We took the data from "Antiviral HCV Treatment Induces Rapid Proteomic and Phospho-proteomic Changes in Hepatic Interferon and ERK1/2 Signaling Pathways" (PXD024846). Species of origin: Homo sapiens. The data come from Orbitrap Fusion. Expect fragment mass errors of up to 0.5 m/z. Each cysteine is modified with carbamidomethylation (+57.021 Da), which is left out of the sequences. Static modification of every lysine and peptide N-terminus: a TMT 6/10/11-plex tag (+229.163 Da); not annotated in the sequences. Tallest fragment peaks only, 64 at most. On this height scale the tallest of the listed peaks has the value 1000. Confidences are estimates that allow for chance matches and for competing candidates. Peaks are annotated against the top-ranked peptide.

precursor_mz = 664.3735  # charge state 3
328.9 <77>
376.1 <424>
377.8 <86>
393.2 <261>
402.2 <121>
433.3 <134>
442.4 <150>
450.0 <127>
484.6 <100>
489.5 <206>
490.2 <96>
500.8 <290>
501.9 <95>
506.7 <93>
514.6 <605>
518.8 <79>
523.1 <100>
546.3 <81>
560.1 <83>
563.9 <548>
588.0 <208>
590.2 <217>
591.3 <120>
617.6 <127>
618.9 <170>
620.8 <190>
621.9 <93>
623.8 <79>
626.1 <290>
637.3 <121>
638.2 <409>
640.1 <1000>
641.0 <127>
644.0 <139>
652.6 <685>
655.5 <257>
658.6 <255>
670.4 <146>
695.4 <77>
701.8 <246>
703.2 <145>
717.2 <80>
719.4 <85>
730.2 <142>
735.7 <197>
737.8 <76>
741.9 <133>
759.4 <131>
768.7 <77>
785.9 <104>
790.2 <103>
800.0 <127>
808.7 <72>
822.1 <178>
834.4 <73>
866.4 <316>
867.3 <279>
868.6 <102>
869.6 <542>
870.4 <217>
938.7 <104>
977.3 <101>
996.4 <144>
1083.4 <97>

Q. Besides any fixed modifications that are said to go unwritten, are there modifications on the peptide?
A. Yes. To report: phosphorylation on S2.

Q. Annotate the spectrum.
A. 652.6: b7-98^2 | 514.6: b5-98^2 | 376.1: y1 | 866.4: y5 | 393.2: b3-98^2 | 658.6: parent-18^3 | 590.2: y3 | 588.0: b6-98^2 | 489.5: y2 or y6-18^2 | 442.4: b3^2 | 703.2: y9^2 or b8-98^2 | 996.4: b4 | 759.4: b9-98^2 | 377.8: b2^2 | 719.4: y4 | 328.9: b2-98^2 | 808.7: b9^2

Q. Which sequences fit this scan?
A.
1) KS(+79.97)ELEFETLK (0.99)

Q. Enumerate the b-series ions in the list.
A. b2, b3, b4 and b9.

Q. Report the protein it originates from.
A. WD repeat-containing protein 44 (WDR44, Q5JSH3), residues 261 to 270.

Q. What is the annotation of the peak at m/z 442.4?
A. Assignment for m/z 442.4: b3^2, i.e. the first 3 residues (KSE), charge 2+.

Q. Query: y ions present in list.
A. y1, y3, y4 and y5.